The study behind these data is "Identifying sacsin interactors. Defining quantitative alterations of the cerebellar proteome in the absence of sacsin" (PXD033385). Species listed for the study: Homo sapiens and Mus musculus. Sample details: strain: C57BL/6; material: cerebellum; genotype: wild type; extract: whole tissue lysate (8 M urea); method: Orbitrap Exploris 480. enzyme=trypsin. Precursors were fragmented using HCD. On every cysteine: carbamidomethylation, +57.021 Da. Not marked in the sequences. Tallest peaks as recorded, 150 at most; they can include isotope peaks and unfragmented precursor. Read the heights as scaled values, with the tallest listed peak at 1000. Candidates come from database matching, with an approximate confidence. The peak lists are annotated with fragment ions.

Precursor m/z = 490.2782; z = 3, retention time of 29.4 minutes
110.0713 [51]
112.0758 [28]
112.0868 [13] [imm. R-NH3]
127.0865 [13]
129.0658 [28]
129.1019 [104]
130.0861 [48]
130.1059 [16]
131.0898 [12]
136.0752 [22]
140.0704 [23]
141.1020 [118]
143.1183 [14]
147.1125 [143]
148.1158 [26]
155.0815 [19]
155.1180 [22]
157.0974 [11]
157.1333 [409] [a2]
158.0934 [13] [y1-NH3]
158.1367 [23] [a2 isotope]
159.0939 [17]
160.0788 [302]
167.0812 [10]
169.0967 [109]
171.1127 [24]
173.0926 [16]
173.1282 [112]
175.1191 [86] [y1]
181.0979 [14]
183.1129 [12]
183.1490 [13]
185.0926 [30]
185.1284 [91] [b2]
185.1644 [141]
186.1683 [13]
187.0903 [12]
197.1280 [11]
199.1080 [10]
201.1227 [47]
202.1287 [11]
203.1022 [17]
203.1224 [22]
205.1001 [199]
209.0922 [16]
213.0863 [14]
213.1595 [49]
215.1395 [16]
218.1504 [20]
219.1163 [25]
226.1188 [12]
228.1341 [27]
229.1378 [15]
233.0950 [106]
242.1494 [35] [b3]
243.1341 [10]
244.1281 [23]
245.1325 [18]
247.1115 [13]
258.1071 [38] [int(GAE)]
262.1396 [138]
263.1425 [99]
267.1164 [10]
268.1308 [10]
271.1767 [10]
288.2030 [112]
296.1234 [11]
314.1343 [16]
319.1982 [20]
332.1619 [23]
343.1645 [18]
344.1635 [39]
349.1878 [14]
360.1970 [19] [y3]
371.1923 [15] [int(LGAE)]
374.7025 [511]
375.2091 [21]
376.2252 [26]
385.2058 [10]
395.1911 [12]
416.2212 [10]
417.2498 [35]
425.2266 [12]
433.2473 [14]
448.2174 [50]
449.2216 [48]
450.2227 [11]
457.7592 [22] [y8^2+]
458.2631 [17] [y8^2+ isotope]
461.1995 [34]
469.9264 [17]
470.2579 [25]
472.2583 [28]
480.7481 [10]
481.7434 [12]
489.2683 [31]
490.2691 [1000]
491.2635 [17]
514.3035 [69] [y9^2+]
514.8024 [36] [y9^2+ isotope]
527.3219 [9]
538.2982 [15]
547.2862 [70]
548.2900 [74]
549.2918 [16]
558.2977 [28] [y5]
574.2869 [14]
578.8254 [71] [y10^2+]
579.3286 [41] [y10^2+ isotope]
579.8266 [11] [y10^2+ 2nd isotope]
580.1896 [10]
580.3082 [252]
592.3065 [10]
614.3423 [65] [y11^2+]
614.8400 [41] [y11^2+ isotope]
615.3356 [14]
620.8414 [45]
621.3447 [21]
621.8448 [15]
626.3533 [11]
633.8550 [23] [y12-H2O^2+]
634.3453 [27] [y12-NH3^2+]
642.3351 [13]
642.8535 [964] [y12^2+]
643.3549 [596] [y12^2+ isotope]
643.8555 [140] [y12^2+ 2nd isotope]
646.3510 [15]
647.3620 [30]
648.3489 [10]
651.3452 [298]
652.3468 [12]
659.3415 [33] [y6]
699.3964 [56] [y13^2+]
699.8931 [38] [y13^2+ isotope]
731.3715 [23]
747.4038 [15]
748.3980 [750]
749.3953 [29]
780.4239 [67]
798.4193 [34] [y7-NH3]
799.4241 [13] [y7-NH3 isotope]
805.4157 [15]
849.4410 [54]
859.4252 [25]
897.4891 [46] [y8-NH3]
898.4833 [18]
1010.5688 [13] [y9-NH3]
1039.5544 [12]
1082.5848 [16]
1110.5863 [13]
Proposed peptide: ALGAEIVRTPTNAR, secure, 99%
Mods: none
Molecular formula: C62H109N21O20
Calculated monoisotopic mass: 1467.8158 Da
Precursor error: -2.0 ppm
Share of listed intensity explained: 32%
Backbone bonds with an ion: 10 of 13
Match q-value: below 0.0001
Precursor neutral mass: 1467.813 Da
Order not fixed by the main ion series: V7-R8, P10-T11, N12-A13
Likely co-fragmented peptide: MTPAYEIR (2+), giving b2 233.0950, y2 288.2030, y4 580.3082, y5 651.3452, y6 748.3980, y7 849.4410